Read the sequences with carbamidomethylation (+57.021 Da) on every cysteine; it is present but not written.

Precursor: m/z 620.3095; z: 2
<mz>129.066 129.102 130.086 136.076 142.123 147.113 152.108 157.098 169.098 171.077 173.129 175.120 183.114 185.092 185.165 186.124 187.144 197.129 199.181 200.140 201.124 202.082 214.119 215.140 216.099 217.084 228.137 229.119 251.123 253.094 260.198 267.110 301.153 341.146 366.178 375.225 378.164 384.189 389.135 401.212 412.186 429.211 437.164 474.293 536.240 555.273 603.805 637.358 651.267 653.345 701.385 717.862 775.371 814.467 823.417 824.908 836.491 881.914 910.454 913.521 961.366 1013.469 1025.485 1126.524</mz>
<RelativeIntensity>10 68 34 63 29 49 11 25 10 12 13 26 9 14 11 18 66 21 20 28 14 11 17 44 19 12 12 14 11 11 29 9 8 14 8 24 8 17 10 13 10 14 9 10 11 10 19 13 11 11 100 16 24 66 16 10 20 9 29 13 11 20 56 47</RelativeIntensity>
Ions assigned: 147.11: y1, 260.20: y2, 375.23: y3, 474.29: y4, 637.36: y5, 823.42: y7, 910.45: y8, 1025.49: y9, 1126.52: y10, 215.14: b2, 129.10: y1-18, 130.09: y1-17, 197.13: b2-18, 187.14: a2, 378.16: int(YVD), 437.16: int(SGEY), 136.08: imm. Y
Best hit: ITDSGEYVDLK (confidence 99%)
Formula: C54H86N12O21
Monoisotopic mass: 1238.6030 Da
Intensity explained: 42%
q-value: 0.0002
Order not shown by the fragments: G5-E6

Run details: Sample details: organism: Plasmodium falciparum; strain: NF54; extract: streptavidin pull-down of biotinylated proteins; method: nanoLC-MS/MS Orbitrap Exploris 480 DDA positive mode. The proteins were cleaved with trypsin. MS/MS fragmentation: HCD.